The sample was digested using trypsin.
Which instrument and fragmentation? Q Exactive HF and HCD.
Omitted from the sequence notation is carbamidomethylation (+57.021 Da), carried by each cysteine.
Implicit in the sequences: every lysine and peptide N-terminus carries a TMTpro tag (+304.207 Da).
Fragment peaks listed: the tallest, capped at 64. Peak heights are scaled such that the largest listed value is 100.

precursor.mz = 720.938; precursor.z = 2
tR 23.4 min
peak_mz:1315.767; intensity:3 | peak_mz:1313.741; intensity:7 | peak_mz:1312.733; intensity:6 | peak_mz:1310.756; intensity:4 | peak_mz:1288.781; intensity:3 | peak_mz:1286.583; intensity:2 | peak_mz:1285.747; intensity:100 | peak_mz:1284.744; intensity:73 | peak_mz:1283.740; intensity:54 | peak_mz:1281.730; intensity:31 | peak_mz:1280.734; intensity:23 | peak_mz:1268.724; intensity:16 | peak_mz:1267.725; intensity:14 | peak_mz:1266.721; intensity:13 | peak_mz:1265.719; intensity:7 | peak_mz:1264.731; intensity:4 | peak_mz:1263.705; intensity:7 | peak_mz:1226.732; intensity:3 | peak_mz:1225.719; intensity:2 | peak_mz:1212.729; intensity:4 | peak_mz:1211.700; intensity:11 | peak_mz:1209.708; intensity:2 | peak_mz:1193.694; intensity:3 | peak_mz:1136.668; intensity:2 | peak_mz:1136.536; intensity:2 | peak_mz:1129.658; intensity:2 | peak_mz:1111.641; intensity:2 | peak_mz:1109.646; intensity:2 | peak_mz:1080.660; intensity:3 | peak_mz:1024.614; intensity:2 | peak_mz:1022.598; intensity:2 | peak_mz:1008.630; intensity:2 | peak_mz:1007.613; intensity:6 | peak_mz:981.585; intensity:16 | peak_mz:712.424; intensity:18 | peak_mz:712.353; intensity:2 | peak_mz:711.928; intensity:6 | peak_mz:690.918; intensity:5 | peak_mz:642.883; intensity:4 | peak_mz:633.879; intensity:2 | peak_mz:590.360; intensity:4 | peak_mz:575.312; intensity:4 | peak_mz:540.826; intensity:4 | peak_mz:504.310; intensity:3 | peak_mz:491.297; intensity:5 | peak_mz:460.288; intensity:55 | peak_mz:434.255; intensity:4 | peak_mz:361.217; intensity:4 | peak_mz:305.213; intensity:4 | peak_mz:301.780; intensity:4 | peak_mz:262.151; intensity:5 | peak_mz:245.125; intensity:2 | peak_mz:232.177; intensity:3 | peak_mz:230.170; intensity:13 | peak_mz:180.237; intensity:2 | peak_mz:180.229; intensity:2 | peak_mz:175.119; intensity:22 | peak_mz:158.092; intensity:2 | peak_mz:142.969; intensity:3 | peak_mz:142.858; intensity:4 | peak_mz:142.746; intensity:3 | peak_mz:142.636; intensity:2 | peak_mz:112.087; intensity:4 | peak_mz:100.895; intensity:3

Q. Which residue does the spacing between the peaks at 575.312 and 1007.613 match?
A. The two peaks differ by 432.301; this matches lysine (K) with a TMTpro tag, residue mass 432.302.

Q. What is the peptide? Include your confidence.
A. EKDVVSR
Confidence: 0.99
Alternative assignments: none found

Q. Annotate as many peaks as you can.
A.
imm. R-NH3 112.087
y1-NH3+ 158.092
y1+ 175.119
y2-NH3+ 245.125
y2+ 262.151
cleaved tag 305.213
y3+ 361.217
b1+ 434.255
y4+ 460.288
y6++ 504.310
b4++ 540.826
y5+ 575.312
b5++ 590.360
b6++ 633.879
parent-H2O++ 711.928
parent-NH3++ 712.424
b3+ 981.585
y6+ 1007.613
b4+ 1080.660